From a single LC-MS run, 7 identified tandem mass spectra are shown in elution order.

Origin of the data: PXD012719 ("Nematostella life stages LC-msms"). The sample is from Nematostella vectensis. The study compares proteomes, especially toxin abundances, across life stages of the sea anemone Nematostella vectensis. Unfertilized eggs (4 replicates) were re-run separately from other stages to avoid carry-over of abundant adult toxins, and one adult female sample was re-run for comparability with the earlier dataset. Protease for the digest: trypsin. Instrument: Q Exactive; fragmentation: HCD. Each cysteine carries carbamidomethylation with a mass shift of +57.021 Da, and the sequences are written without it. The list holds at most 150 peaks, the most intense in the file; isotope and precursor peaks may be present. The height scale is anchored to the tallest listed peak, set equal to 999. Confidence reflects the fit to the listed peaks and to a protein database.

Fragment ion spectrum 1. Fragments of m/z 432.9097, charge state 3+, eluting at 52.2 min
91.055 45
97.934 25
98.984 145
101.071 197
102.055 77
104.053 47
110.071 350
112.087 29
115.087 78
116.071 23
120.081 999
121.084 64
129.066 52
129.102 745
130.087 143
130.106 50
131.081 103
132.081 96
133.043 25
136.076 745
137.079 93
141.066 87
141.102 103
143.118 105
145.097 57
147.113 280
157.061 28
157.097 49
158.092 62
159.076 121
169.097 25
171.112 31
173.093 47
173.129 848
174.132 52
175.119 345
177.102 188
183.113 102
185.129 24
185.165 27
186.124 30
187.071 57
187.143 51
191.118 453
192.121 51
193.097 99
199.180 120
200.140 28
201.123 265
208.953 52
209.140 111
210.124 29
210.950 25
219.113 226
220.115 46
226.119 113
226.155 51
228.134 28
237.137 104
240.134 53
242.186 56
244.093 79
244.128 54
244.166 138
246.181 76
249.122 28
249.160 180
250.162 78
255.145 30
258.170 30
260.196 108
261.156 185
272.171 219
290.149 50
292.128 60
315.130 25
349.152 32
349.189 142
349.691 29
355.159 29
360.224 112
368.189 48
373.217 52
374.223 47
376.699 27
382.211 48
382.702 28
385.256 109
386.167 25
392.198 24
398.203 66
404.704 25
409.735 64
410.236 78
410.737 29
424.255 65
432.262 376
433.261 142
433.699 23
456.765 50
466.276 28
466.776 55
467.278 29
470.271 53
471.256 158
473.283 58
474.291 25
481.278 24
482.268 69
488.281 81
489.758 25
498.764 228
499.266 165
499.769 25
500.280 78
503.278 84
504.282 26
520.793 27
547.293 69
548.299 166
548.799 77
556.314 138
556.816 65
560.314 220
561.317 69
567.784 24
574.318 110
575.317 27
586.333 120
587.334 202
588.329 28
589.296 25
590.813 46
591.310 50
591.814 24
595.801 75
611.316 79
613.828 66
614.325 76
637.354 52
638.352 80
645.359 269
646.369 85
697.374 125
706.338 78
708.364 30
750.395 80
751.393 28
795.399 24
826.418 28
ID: LKAFQGYQVNK via the M+1 peak (confidence 0.95)
Fragment matches: 147.11 (y1); 261.16 (y2); 131.08 (y2(2+)); 360.22 (y3); 488.28 (y4); 708.36 (y6); 242.19 (b2); 129.10 (y1-H2O); 130.09 (y1-NH3); 244.13 (y2-NH3); 470.27 (y4-H2O); 471.26 (y4-NH3); 349.15 (internal QGY); 101.07 (imm(Q)); 120.08 (imm(F)); 136.08 (imm(Y)); 121.08 (imm(F) iso1); 130.11 (y1-H2O iso1); 137.08 (imm(Y) iso1)

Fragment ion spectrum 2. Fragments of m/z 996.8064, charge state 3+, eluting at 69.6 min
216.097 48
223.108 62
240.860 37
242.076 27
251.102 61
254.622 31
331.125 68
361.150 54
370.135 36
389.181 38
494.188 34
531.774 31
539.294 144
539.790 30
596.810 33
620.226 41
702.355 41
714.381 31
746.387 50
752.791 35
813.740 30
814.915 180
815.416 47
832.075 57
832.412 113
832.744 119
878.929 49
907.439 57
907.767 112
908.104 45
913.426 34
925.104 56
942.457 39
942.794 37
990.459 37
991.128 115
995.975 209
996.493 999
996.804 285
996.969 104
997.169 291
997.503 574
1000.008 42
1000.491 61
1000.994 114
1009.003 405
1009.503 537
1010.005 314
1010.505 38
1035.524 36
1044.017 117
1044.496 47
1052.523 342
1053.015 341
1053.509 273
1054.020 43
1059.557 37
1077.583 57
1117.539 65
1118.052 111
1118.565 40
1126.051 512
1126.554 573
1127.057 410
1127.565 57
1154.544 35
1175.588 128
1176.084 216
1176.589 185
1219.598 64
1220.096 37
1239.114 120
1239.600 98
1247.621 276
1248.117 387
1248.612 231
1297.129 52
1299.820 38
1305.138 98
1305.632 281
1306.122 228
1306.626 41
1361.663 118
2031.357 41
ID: YSQDGSVFSPYQHNGKDVIFTGNRDR via the M+1 peak (confidence 0.90)
Fragment matches: 1077.58 (y9); 539.29 (y9(2+)); 596.81 (y10(2+)); 746.39 (y13(2+)); 814.92 (y14(2+)); 1009.00 (y17(2+)); 1052.52 (y18(2+)); 1126.05 (y19(2+)); 1175.59 (y20(2+)); 1247.62 (y22(2+)); 1305.14 (y23(2+)); 251.10 (b2); 494.19 (b4); 1059.56 (y9-H2O); 1000.01 (y17-H2O(2+)); 1000.49 (y17-NH3(2+)); 1044.02 (y18-NH3(2+)); 1117.54 (y19-NH3(2+)); 1239.11 (y22-NH3(2+)); 361.15 (b3-H2O); 620.23 (b6-H2O); 223.11 (a2); 990.46 (prec-H2O(3+)); 216.10 (internal SQ); 331.13 (internal SQD); 389.18 (internal PYQ); 539.79 (y9(2+) iso1); 815.42 (y14(2+) iso1); 1000.99 (y17-NH3(2+) iso1); 1009.50 (y17(2+) iso1); 1010.01 (y17(2+) iso2); 1010.51 (y17(2+) iso3); 1126.55 (y19(2+) iso1); 1127.06 (y19(2+) iso2); 1127.57 (y19(2+) iso3); 1176.08 (y20(2+) iso1); 1176.59 (y20(2+) iso2); 1248.12 (y22(2+) iso1); 1248.61 (y22(2+) iso2); 1305.63 (y23(2+) iso1)

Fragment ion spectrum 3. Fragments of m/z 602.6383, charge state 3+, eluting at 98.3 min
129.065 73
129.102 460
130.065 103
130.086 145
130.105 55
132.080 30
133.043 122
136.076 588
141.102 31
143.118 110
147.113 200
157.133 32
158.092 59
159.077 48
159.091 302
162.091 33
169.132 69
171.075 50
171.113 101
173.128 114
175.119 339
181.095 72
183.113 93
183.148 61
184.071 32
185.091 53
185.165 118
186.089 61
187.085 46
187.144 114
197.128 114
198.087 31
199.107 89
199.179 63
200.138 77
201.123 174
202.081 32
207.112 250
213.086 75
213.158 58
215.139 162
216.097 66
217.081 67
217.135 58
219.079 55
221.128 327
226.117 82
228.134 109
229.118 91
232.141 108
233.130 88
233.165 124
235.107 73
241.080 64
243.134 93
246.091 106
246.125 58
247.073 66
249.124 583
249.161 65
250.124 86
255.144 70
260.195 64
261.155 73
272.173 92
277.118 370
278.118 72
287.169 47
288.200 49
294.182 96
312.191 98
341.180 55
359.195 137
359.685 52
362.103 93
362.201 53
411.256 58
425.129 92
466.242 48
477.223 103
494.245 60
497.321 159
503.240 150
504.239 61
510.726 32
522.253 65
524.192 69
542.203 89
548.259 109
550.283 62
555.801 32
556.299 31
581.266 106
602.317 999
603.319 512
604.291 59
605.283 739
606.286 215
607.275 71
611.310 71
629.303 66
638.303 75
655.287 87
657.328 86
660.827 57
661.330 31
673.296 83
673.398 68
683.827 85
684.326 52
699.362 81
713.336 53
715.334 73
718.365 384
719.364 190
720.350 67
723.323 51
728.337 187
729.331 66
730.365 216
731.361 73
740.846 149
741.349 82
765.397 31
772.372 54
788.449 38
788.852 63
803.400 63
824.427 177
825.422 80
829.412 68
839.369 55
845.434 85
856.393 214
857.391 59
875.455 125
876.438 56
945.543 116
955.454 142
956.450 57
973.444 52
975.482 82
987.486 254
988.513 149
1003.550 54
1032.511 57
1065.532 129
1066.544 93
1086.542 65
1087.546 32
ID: EEDSVLVGSGILGACAAR via the M+2 peak (confidence 0.90)
Fragment matches: 175.12 (y1); 477.22 (y4); 548.26 (y5); 605.28 (y6); 718.37 (y7); 359.69 (y7(2+)); 1032.51 (y11); 673.30 (b6); 772.37 (b7); 973.44 (b10); 1086.54 (b11); 158.09 (y1-NH3); 829.41 (y17-NH3(2+)); 241.08 (b2-H2O); 542.20 (b5-H2O); 655.29 (b6-H2O); 133.04 (imm(C(cam))); 606.29 (y6 iso1); 719.36 (y7 iso1); 1087.55 (b11 iso1)

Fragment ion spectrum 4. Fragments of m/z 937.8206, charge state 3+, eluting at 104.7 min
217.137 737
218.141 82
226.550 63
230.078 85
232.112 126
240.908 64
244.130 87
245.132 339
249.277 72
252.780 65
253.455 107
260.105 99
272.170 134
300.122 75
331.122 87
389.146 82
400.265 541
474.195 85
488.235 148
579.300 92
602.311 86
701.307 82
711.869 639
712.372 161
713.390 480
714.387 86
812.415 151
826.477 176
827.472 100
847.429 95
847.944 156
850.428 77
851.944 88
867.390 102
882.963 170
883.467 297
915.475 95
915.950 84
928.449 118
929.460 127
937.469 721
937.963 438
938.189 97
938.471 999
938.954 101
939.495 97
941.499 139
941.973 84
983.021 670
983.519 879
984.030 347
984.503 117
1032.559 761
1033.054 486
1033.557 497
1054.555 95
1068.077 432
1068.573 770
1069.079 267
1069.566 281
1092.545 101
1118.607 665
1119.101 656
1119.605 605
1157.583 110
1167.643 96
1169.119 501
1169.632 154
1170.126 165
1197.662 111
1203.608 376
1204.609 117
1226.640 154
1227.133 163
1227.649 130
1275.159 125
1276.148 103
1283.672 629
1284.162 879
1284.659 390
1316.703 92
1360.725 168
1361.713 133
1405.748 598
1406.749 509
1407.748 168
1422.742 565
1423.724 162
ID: LMNDTTAVSLAYGIYKQDLPTDKPR via the M+1 peak (confidence 0.99)
Fragment matches: 272.17 (y2); 400.27 (y3); 713.39 (y6); 826.48 (y7); 941.50 (y8); 1197.66 (y10); 1360.73 (y11); 882.96 (y15(2+)); 939.50 (y16(2+)); 983.02 (y17(2+)); 1032.56 (y18(2+)); 1068.08 (y19(2+)); 1118.61 (y20(2+)); 1169.12 (y21(2+)); 1226.64 (y22(2+)); 1283.67 (y23(2+)); 245.13 (b2); 474.20 (b4); 1275.16 (y23-NH3(2+)); 217.14 (a2); 230.08 (internal ND); 244.13 (internal DK); 331.12 (internal NDT); 218.14 (a2 iso1); 714.39 (y6 iso1); 883.47 (y15(2+) iso1); 983.52 (y17(2+) iso1); 1033.05 (y18(2+) iso1); 1033.56 (y18(2+) iso2); 1068.57 (y19(2+) iso1); 1069.08 (y19(2+) iso2); 1119.10 (y20(2+) iso1); 1119.61 (y20(2+) iso2); 1227.13 (y22(2+) iso1)

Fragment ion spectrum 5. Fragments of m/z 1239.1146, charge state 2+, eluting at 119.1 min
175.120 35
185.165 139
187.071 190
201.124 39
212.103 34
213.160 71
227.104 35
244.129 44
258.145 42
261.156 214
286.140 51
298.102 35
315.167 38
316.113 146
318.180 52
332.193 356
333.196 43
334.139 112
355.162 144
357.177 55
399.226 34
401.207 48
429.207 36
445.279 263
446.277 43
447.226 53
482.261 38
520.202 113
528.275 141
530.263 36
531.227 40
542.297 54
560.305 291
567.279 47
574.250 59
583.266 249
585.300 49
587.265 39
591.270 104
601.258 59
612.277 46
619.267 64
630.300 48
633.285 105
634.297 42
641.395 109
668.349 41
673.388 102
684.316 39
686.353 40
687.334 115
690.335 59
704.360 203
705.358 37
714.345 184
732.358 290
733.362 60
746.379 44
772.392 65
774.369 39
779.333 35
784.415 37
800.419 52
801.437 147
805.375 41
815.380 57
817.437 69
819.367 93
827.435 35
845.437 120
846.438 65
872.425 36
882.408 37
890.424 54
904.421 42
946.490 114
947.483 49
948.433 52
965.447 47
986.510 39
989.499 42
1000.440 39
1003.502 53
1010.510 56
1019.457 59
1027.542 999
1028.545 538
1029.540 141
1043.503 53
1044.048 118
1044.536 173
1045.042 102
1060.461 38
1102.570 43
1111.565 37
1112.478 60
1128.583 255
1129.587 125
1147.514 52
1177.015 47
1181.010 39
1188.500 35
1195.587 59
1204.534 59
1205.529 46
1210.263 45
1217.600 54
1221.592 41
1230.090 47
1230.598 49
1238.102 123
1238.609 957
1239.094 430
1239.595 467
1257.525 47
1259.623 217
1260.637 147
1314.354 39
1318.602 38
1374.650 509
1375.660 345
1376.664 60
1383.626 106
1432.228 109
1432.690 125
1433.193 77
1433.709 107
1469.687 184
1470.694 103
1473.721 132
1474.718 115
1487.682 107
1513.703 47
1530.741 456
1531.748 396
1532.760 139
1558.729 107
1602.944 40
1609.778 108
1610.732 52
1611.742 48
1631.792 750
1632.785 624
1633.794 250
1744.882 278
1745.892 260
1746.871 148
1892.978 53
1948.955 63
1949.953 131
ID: LVGEEGFITGVDMTPEQLDIANK via the M+1 peak (confidence 0.99)
Fragment matches: 261.16 (y2); 332.19 (y3); 445.28 (y4); 560.31 (y5); 673.39 (y6); 801.44 (y7); 1027.54 (y9); 1128.58 (y10); 1259.62 (y11); 1374.65 (y12); 1473.72 (y13); 1530.74 (y14); 1631.79 (y15); 1744.88 (y16); 1948.96 (y18); 213.16 (b2); 399.23 (b4); 528.28 (b5); 732.36 (b7); 845.44 (b8); 946.49 (b9); 1003.50 (b10); 1102.57 (b11); 1217.60 (b12); 244.13 (y2-NH3); 315.17 (y3-NH3); 542.30 (y5-H2O); 784.42 (y7-NH3); 1010.51 (y9-NH3); 1111.57 (y10-NH3); 1513.70 (y14-NH3); 567.28 (b6-H2O); 714.35 (b7-H2O); 827.44 (b8-H2O); 185.17 (a2); 704.36 (a7); 1230.09 (prec-NH3(2+)); 1238.61 (prec(2+)); 187.07 (internal GE); 227.10 (internal PE); 258.15 (internal TGV); 286.14 (internal VGE); 298.10 (internal GEE-H2O); 316.11 (internal GEE); 318.18 (internal GFI); 334.14 (internal EGF); 355.16 (internal PEQ); 357.18 (internal QLD); 447.23 (internal EGFI); 333.20 (y3 iso1); 705.36 (a7 iso1); 733.36 (b7 iso1); 846.44 (b8 iso1); 1028.55 (y9 iso1); 1029.54 (y9 iso2); 1129.59 (y10 iso1); 1230.60 (prec-NH3(2+) iso1); 1260.64 (y11 iso1); 1375.66 (y12 iso1); 1376.66 (y12 iso2); 1474.72 (y13 iso1); 1531.75 (y14 iso1); 1532.76 (y14 iso2); 1632.79 (y15 iso1); 1633.79 (y15 iso2); 1745.89 (y16 iso1); 1949.95 (y18 iso1)

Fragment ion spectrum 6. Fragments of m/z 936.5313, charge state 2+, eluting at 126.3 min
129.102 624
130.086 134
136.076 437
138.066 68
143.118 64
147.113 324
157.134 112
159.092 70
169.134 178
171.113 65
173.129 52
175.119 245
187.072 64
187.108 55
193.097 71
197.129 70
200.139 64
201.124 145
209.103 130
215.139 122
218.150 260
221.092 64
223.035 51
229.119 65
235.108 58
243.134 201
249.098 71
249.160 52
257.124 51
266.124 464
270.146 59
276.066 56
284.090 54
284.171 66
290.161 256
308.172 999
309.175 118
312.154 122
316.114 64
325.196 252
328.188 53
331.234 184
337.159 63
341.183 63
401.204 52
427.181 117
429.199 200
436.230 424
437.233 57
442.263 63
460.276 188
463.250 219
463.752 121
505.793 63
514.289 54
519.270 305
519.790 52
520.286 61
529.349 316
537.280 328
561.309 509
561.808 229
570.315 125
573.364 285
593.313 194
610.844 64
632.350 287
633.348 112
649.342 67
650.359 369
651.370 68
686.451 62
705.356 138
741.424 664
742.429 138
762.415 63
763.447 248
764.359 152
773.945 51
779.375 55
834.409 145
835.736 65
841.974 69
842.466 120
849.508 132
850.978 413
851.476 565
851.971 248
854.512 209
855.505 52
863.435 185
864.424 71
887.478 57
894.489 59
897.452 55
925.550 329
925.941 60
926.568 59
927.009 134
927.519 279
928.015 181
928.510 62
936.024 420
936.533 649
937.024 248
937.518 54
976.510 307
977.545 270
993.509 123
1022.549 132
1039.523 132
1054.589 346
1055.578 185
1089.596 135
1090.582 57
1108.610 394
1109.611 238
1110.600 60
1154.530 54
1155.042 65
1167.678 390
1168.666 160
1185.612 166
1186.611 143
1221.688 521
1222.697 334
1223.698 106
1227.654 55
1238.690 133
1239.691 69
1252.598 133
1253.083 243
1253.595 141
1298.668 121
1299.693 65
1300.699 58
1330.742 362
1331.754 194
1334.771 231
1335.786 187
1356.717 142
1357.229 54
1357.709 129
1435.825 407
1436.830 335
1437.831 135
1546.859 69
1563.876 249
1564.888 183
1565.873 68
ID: VAHQTIIMQYILELAK via the M+1 peak (confidence 0.99)
Fragment matches: 147.11 (y1); 218.15 (y2); 331.23 (y3); 460.28 (y4); 573.36 (y5); 686.45 (y6); 849.51 (y7); 1108.61 (y9); 1221.69 (y10); 1334.77 (y11); 1435.83 (y12); 1563.88 (y13); 850.98 (y14(2+)); 171.11 (b2); 308.17 (b3); 436.23 (b4); 537.28 (b5); 650.36 (b6); 763.45 (b7); 894.49 (b8); 1022.55 (b9); 1185.61 (b10); 593.31 (b10(2+)); 129.10 (y1-H2O); 130.09 (y1-NH3); 200.14 (y2-H2O); 201.12 (y2-NH3); 442.26 (y4-H2O); 1090.58 (y9-H2O); 1546.86 (y13-NH3); 841.97 (y14-H2O(2+)); 842.47 (y14-NH3(2+)); 290.16 (b3-H2O); 519.27 (b5-H2O); 632.35 (b6-H2O); 143.12 (a2); 927.01 (prec-H2O(2+)); 927.52 (prec-NH3(2+)); 936.02 (prec(2+)); 197.13 (internal TI-H2O); 209.10 (internal AH); 215.14 (internal TI); 243.13 (internal LE); 266.12 (internal HQ); 337.16 (internal AHQ); 136.08 (imm(Y)); 309.18 (b3 iso1); 437.23 (b4 iso1); 633.35 (b6-H2O iso1); 851.48 (y14(2+) iso1); 851.97 (y14(2+) iso2); 928.02 (prec-NH3(2+) iso1); 928.51 (prec-NH3(2+) iso2); 936.53 (prec(2+) iso1); 1109.61 (y9 iso1); 1186.61 (b10 iso1); 1222.70 (y10 iso1); 1223.70 (y10 iso2); 1335.79 (y11 iso1); 1436.83 (y12 iso1); 1437.83 (y12 iso2); 1564.89 (y13 iso1)

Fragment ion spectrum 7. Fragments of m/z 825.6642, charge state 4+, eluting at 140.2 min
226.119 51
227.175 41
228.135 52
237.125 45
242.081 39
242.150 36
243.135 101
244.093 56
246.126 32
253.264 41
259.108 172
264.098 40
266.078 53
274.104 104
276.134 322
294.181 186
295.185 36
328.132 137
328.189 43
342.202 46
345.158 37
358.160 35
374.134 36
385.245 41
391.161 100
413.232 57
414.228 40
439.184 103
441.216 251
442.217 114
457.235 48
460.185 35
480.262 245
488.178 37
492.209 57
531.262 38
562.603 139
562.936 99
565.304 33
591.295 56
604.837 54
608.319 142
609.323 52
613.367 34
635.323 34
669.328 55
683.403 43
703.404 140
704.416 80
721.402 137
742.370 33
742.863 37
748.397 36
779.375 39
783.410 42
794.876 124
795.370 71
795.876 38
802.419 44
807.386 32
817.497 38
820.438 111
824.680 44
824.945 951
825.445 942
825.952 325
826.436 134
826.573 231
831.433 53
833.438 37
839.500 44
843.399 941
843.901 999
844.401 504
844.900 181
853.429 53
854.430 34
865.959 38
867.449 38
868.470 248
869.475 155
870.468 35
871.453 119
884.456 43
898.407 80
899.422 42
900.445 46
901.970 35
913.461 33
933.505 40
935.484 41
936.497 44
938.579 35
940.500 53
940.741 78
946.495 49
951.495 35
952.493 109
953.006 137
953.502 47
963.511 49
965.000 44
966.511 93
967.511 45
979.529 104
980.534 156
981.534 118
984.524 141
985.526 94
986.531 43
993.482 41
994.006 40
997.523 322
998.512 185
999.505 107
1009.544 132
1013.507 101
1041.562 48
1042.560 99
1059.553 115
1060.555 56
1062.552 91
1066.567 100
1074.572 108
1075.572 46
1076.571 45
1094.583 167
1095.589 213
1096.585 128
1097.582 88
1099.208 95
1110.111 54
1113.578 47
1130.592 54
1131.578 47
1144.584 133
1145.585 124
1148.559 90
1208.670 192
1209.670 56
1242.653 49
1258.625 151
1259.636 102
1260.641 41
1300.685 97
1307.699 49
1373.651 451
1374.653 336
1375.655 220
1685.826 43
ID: VTIAEVEEIIESGEIPPEDVHLSCVYVDR via the M+2 peak (confidence 0.90)
Fragment matches: 898.41 (y7); 1148.56 (y9); 794.88 (y13(2+)); 1685.83 (y14); 843.40 (y14(2+)); 562.60 (y14(3+)); 385.25 (b4); 613.37 (b6); 871.45 (b8); 984.52 (b9); 993.48 (y8-H2O); 853.43 (b8-H2O); 966.51 (b9-H2O); 274.10 (internal ESG); 358.16 (internal EVE); 439.18 (internal PPED); 562.94 (y14(3+) iso1); 795.37 (y13(2+) iso1); 795.88 (y13(2+) iso2); 843.90 (y14(2+) iso1); 844.40 (y14(2+) iso2); 844.90 (y14(2+) iso3); 854.43 (b8-H2O iso1); 967.51 (b9-H2O iso1); 985.53 (b9 iso1); 986.53 (b9 iso2)